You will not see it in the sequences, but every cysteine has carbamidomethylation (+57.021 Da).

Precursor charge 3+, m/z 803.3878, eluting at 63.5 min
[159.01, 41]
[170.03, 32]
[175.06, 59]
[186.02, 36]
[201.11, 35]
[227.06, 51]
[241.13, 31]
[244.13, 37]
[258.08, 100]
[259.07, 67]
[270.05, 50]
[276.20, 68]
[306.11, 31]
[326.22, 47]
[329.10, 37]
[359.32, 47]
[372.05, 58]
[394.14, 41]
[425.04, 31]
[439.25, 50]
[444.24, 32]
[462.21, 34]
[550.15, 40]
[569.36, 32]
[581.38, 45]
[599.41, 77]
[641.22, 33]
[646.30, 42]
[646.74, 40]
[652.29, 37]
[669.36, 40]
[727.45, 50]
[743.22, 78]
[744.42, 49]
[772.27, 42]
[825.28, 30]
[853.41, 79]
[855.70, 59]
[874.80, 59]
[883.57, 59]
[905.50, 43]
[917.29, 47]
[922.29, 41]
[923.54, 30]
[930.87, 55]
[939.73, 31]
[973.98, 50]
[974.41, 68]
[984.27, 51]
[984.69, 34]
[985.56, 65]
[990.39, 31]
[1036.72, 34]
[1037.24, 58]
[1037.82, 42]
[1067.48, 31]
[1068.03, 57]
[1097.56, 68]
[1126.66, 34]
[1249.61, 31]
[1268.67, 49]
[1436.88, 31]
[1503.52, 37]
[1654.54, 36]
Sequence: KFWSLQDYFRNPVQCYEK
Conf.: almost certain
Mods: only the fixed ones
Formula: C112H158N28O30S
Calculated monoisotopic mass: 2407.1419 Da
Error: -0.2 ppm
Protein match: THO complex subunit 1 (THOC1, Q96FV9)
Location: 237-254
Taxon: Homo sapiens
Precursor neutral mass: 2407.142 Da
Order not fixed by the main ion series: K1-W3, L5-N11, P12-V13, Y16-K18
Explained peaks:
mz,ion
159.01,imm W
276.20,y2 or b2
439.25,y3
462.21,b3
599.41,y4
727.45,y5
905.50,b7 or b14^2+
923.54,y7
930.87,y14^2+
974.41,y15^2+
985.56,b15^2+
1067.48,y16^2+ or b16^2+

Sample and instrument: Derived from Homo sapiens. Conditions of this sample: strain: U2OS; material: cell lysate immunoprecipitate; treatment: untreated control; antibody: control IgG; extract: immunoprecipitation, on-bead digestion. Peptides were produced with trypsin as the protease. Instrument and fragmentation method: Orbitrap Fusion Lumos, HCD. Expect fragment mass errors of up to 0.5 m/z.